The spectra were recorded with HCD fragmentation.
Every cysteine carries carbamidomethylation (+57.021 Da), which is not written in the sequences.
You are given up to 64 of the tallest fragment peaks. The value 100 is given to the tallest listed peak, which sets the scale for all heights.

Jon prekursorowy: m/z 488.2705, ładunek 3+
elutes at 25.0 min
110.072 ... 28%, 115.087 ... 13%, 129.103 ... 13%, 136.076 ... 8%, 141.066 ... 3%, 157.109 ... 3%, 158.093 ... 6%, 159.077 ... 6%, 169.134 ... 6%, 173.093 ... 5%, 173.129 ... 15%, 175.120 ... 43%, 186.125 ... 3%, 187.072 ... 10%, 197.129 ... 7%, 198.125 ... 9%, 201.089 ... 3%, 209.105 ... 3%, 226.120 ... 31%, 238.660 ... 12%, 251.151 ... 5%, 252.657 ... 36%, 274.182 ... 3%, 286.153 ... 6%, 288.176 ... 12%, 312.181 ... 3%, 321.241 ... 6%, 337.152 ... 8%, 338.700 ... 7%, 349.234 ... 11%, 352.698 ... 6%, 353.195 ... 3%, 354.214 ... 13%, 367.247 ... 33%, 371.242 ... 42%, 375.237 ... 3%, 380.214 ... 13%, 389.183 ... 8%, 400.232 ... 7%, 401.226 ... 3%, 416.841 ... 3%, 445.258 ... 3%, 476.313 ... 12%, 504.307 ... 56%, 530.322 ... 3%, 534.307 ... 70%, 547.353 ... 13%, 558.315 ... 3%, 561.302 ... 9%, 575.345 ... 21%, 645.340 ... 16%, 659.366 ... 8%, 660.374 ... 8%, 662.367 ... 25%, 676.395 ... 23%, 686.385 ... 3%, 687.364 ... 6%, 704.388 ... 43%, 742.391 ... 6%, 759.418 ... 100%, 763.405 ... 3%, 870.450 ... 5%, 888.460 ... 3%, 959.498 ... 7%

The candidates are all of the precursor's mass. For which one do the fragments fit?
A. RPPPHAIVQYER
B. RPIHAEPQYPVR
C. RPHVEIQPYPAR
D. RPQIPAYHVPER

Option B: RPIHAEPQYPVR. Series b and y, matched ions: 1 for A, 17 for B, 1 for C and 1 for D.

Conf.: 99%
Peak assignments:
110.072 → Imm-H
136.076 → Imm-Y
157.109 → y1-H2O
158.093 → y1-NH3
169.134 → int. PV-CO
173.093 → int. AE-CO
175.120 → y1
186.125 → y3^2+
197.129 → int. PV
198.125 → int. PQ-CO
201.089 → int. AE
209.105 → int. HA
226.120 → int. PQ
251.151 → int. IH
252.657 → b4^2+
288.176 → b5^2+
349.234 → b3-H2O
352.698 → b6^2+
354.214 → y3-NH3
367.247 → b3
371.242 → y3
380.214 → y6^2+
389.183 → int. PQY
401.226 → b7^2+
476.313 → a4
504.307 → b4
534.307 → y4
547.353 → a5
558.315 → b5-NH3
575.345 → b5
645.340 → y5-NH3
662.367 → y5
676.395 → a6
687.364 → b6-NH3
704.388 → b6
742.391 → y6-NH3
759.418 → y6
870.450 → y7-H2O
888.460 → y7
959.498 → y8